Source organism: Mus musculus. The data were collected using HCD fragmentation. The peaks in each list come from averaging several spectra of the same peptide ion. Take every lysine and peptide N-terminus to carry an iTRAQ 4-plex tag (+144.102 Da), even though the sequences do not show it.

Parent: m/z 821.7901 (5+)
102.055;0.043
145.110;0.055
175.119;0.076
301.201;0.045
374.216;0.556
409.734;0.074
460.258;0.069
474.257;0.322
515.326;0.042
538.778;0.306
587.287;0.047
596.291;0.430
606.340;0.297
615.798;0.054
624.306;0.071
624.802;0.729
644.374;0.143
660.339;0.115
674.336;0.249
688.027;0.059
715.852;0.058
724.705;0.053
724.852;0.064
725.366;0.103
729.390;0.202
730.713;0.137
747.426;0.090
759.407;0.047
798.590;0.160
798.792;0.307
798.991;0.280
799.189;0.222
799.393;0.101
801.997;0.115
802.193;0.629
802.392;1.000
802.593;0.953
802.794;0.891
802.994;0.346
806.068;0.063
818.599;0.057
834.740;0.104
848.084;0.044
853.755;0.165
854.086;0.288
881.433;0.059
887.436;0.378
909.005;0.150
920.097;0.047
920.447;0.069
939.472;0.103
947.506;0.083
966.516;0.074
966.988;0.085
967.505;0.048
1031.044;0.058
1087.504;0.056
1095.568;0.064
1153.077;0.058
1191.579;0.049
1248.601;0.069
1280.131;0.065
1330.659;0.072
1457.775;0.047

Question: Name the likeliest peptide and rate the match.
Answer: QKSDAEEDGVTGS[Phospho]QDEEDSKPKAEEDEILNR
Probability correct: 0.85
Also possible: QKSDAEEDGVT[Phospho]GSQDEEDSKPKAEEDEILNR (confidence 0.15)

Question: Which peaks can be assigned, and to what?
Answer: 102.06 (imm E), 145.11 (cleaved tag), 175.12 (y1), 374.22 (b4^2+), 409.73 (b5^2+), 474.26 (b6^2+), 515.33 (y4), 538.78 (b7^2+), 587.29 (b8-H2O^2+), 596.29 (b8^2+), 606.34 (y13^3+), 615.80 (b9-H2O^2+), 624.80 (b9^2+), 644.37 (y5), 674.34 (b10^2+), 715.85 (b11-H2O^2+), 729.39 (y11^2+), 730.71 (y16^3+), 747.43 (b4), 759.41 (y6), 802.19 (prec-H3PO4^5+), 802.39 (prec-H3PO4^5+ 13C), 802.59 (prec-H3PO4^5+ 13C2), 802.79 (prec-H3PO4^5+ 13C3), 909.01 (y13^2+), 920.10 (y21^3+), 920.45 (y21^3+ 13C), 947.51 (b6), 966.52 (y14^2+), 1031.04 (y15^2+), 1095.57 (y16^2+), 1153.08 (y17^2+), 1191.58 (b8), 1248.60 (b9), 1280.13 (y20-H3PO4^2+), 1457.78 (y11)

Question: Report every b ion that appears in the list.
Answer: b4, b5, b6, b7, b8, b9 and b10.

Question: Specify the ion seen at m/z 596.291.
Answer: Peak at m/z 596.291, assigned b8^2+: the first 8 residues (QKSDAEED), charge 2+.

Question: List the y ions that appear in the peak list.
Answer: y1, y4, y5, y6, y11, y13, y14, y15, y16, y17 and y21.

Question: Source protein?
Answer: Calnexin (Canx, P35564), residues 551 to 581.